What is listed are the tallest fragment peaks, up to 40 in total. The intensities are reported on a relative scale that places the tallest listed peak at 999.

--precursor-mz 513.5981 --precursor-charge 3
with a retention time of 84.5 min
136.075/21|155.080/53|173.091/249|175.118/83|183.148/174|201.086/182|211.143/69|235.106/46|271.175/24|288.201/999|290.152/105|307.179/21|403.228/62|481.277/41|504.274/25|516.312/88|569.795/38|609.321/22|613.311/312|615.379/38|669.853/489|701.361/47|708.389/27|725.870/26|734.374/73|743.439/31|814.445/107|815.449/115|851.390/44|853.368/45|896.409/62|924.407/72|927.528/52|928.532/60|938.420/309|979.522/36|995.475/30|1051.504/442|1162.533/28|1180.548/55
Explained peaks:
y1 +R 175.12
y2 +I 288.20
y3 +D 403.23
y4 +L 516.31
y5 +V 615.38
y7 +GA 743.44
y9^2 +LE(na) 504.27
y10^2 +M 569.80
y11^2 +S 613.31
y12^2 +I 669.85
y13^2 +E 734.37
b2 +AE 201.09
b8 853.37
b9 +A 924.41
y2-NH3 271.18
a2 173.09
a9 896.41
Rank 1: AEISMLEGAVLDIR with a sodium ion in place of a proton (+21.982 Da); the site is not settled 0.90
Taxon: Schistosoma japonicum
Neutral mass: 1537.772 Da

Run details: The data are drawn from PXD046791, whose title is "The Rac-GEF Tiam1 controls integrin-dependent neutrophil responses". The sample was sourced from Mus musculus. The study asks how the Rac-GEF Tiam1 controls neutrophil adhesion, migration and effector responses. Proteins binding nucleotide-free GST-Rac1-G15A were pulled down from fMLP-stimulated wild type and Tiam1 knockout mouse neutrophils and identified by mass spectrometry. Recorded for this sample: material: neutrophils; treatment: fMLP; bait GST-Rac1-G15A; extract: GST-Rac1-G15A pull-down, high-pH reversed-phase fractions. Digest: trypsin. Spectra from Orbitrap Fusion Lumos, fragmentation method HCD.